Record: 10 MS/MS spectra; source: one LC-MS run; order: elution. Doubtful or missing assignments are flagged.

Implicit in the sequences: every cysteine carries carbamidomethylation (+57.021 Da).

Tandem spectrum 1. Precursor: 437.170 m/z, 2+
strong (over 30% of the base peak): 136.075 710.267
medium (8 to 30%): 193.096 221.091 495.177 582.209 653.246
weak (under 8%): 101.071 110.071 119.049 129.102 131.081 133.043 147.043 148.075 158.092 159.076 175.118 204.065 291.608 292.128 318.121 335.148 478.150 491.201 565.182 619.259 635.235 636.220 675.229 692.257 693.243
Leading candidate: unknown

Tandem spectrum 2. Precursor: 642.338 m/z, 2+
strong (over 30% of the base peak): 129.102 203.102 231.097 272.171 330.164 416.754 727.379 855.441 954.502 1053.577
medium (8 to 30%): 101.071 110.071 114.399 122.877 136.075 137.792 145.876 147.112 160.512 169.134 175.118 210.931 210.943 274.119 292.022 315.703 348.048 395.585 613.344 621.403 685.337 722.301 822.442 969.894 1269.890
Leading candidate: unknown

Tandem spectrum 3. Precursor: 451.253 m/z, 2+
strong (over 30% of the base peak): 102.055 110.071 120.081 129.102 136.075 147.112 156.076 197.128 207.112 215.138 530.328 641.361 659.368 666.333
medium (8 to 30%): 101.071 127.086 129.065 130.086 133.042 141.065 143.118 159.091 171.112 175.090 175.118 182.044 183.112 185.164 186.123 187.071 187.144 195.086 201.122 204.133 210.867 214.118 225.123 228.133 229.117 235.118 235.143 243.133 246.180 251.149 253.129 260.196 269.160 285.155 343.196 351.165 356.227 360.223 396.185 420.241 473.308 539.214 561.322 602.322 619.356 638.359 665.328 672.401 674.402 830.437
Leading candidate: ELEGLNVK
Reliability: 95%
Peak annotations:
147.112: y1
246.180: y2
360.223: y3
473.308: y4
530.328: y5
659.368: y6
243.133: b2
129.102: y1-H2O
130.086: y1-NH3
343.196: y3-NH3
641.361: y6-H2O
225.123: b2-H2O
102.055: a1
215.138: a2
285.155: internal-GLN

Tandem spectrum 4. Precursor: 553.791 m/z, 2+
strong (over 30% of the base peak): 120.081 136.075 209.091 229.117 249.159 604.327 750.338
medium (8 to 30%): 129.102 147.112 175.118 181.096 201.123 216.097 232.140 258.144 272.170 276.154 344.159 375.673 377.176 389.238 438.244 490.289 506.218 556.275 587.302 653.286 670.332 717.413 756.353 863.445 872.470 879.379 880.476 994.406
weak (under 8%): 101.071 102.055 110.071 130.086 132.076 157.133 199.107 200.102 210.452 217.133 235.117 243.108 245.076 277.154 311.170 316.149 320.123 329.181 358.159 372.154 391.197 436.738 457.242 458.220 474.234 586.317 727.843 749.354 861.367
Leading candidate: EPYINTIEK
Reliability: 99%
Peak annotations:
147.112: y1
276.154: y2
389.238: y3
490.289: y4
604.327: y5
717.413: y6
880.476: y7
129.102: y1-H2O
130.086: y1-NH3
258.144: y2-H2O
586.317: y5-H2O
587.302: y5-NH3
863.445: y7-NH3
209.091: b2-H2O
372.154: b3-H2O
102.055: a1
199.107: a2
311.170: internal-INT-H2O
329.181: internal-INT
391.197: internal-YIN
458.220: internal-NTIE
136.075: imm. Y
Further peaks fit a co-eluting peptide: IDEPFESDR [z=2] - y1 175.118, b2 229.117, b3 358.159, y3 377.176, y4 506.218, y5 653.286, y6 750.338, y7 879.379, y8 994.406

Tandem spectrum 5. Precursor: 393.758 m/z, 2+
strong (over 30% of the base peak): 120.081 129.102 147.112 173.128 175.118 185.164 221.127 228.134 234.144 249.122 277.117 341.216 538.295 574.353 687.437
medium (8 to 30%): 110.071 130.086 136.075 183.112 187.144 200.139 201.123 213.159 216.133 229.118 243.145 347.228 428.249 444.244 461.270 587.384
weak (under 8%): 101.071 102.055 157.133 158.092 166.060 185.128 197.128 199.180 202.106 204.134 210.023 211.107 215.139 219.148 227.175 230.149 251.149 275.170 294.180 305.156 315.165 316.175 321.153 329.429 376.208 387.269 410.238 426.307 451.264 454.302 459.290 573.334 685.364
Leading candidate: VLLNISK
Reliability: 95%
Peak annotations:
147.112: y1
234.144: y2
347.228: y3
461.270: y4
574.353: y5
687.437: y6
213.159: b2
129.102: y1-H2O
130.086: y1-NH3
216.133: y2-H2O
444.244: y4-NH3
185.164: a2
315.165: internal-NIS
341.216: internal-LLN
428.249: internal-LNIS
454.302: internal-LLNI

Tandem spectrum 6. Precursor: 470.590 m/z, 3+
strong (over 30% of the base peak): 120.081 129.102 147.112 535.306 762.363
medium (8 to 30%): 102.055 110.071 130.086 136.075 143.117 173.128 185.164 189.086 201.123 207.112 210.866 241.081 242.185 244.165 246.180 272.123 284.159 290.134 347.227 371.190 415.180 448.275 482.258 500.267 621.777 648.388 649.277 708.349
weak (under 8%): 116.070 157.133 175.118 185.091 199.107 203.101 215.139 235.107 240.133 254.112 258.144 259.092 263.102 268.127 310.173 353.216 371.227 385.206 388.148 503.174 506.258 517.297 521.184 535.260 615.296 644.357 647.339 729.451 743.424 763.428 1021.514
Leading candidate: LKEEFDLSTTVK
Reliability: 99%
Peak annotations:
147.112: y1
246.180: y2
347.227: y3
448.275: y4
535.306: y5
648.388: y6
242.185: b2
371.227: b3
500.267: b4
647.339: b5
762.363: b6
129.102: y1-H2O
130.086: y1-NH3
517.297: y5-H2O
1021.514: y9-H2O
353.216: b3-H2O
482.258: b4-H2O
173.128: internal-LS-CO
185.091: internal-TT-H2O
189.086: internal-ST
201.123: internal-LS
203.101: internal-TT
235.107: internal-FD-CO
240.133: internal-KE-H2O
241.081: internal-EE-H2O
258.144: internal-KE
259.092: internal-EE
263.102: internal-FD
272.123: internal-STT-H2O
290.134: internal-STT
521.184: internal-EEFD
102.055: imm. E
120.081: imm. F

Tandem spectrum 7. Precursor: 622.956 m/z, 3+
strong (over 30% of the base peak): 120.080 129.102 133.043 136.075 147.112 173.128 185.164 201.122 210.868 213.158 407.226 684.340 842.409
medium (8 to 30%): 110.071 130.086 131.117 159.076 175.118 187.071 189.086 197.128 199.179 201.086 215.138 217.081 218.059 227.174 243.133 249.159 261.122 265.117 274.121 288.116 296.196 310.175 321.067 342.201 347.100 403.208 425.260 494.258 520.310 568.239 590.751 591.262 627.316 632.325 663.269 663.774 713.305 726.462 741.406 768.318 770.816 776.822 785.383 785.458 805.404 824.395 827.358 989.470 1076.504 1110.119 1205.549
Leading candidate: unassigned

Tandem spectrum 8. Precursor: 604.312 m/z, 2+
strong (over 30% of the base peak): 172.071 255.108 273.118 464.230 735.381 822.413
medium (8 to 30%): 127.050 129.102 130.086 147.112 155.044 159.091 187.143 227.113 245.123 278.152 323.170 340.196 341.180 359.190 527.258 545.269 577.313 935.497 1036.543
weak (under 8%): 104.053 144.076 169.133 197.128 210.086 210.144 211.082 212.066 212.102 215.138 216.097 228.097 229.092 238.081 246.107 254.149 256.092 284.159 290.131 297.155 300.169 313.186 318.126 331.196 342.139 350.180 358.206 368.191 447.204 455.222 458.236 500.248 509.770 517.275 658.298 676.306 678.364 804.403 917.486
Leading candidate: unknown

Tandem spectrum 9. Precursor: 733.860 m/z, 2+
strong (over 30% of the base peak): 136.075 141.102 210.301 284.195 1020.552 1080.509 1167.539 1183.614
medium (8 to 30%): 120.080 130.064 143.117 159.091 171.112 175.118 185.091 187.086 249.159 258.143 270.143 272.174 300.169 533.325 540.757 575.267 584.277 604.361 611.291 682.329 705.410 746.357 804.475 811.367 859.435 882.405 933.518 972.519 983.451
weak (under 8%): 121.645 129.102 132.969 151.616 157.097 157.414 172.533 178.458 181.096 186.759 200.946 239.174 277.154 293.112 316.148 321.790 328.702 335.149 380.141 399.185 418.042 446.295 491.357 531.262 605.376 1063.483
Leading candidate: no confident match

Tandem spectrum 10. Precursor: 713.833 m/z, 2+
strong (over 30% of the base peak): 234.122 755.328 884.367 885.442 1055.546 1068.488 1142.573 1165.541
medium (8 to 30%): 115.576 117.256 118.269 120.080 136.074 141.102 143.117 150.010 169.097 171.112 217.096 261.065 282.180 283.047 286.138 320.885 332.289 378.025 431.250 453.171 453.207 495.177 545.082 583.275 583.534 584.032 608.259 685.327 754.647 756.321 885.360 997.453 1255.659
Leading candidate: NFPALEFICCR
Reliability: 99%
Peak annotations:
495.177: y3
608.259: y4
755.328: y5
884.367: y6
997.453: y7
1068.488: y8
1165.541: y9
583.275: y9²⁺
234.122: a2
141.102: internal-PA-CO
169.097: internal-PA
282.180: internal-PAL
120.080: imm. F
Further peaks fit a co-eluting peptide: VALSGLTVAEYFR [z=2] - b2 171.112, y5 685.327, y7 885.442, y9 1055.546, y10 1142.573, y11 1255.659

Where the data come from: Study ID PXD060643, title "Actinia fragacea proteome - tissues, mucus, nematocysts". In terms of species, the sample is from Actinia fragacea. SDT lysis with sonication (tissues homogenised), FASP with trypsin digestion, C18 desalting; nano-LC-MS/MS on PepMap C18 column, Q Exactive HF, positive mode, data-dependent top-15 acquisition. The digestion used trypsin. Source instrument: Q Exactive HF.